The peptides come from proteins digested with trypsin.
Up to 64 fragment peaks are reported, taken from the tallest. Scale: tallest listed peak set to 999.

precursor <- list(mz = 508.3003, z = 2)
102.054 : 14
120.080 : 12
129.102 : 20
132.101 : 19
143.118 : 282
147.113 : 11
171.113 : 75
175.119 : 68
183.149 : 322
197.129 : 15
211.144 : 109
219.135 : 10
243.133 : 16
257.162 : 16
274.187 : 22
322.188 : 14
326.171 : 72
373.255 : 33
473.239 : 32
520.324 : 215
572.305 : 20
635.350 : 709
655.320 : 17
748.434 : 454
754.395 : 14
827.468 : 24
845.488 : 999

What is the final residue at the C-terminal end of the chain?
R, that is, arginine.

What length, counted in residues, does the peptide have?
Length: 9 residues.

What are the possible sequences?
#1 AVPLDFVVR | 99%

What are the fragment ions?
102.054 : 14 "?"
120.080 : 12 "immonium F"
129.102 : 20 "?"
132.101 : 19 "?"
143.118 : 282 "a(2)"
147.113 : 11 "?"
171.113 : 75 "b(2)"
175.119 : 68 "y(1)"
183.149 : 322 "internal PL-CO"
197.129 : 15 "internal VP"
211.144 : 109 "internal PL"
219.135 : 10 "?"
243.133 : 16 "?"
257.162 : 16 "y(2)-NH3"
274.187 : 22 "y(2)"
322.188 : 14 "?"
326.171 : 72 "internal PLD"
373.255 : 33 "y(3)"
473.239 : 32 "internal PLDF"
520.324 : 215 "y(4)"
572.305 : 20 "internal PLDFV"
635.350 : 709 "y(5)"
655.320 : 17 "?"
748.434 : 454 "y(6)"
754.395 : 14 "?"
827.468 : 24 "?"
845.488 : 999 "y(7)"

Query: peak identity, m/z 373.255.
m/z 373.255 is due to y(3), that is, the last 3 residues (VVR), charge 1+.

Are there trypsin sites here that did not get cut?
None.